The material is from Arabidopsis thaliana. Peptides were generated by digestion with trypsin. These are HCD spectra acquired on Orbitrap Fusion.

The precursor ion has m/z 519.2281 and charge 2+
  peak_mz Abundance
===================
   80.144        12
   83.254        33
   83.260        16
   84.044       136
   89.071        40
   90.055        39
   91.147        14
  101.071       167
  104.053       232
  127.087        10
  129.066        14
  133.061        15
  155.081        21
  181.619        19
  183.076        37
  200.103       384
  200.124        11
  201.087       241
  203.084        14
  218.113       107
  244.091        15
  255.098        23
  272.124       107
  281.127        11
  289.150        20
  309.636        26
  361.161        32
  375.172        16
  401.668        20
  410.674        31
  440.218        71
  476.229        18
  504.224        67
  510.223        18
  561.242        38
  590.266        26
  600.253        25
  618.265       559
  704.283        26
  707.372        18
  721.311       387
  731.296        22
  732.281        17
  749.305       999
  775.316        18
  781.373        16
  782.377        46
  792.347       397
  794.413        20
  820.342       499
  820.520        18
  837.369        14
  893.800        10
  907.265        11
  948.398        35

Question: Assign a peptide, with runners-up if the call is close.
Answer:
1. RSMEGGMAQA	99%

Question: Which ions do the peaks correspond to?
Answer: 84.044 = Imm-E-H2O, 90.055 = y1, 101.071 = Imm-Q, 104.053 = Imm-M, 200.103 = y2-H2O, 201.087 = y2-NH3, 203.084 = internal MA, 218.113 = y2, 244.091 = internal EGG, 272.124 = y3-NH3, 281.127 = b5 2+, 289.150 = y3, 309.636 = b6 2+, 401.668 = b8-H2O 2+, 410.674 = b8 2+, 476.229 = a4, 504.224 = b4, 510.223 = p-H2O 2+, 561.242 = b5, 590.266 = a6, 600.253 = b6-H2O, 618.265 = b6, 721.311 = a7, 731.296 = b7-H2O, 732.281 = b7-NH3, 749.305 = b7, 792.347 = a8, 820.342 = b8, 948.398 = b9

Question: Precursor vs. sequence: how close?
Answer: A theoretical m/z of 519.2288 puts the error at -1.3 ppm.

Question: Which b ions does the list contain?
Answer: b4, b5, b6, b7, b8 and b9.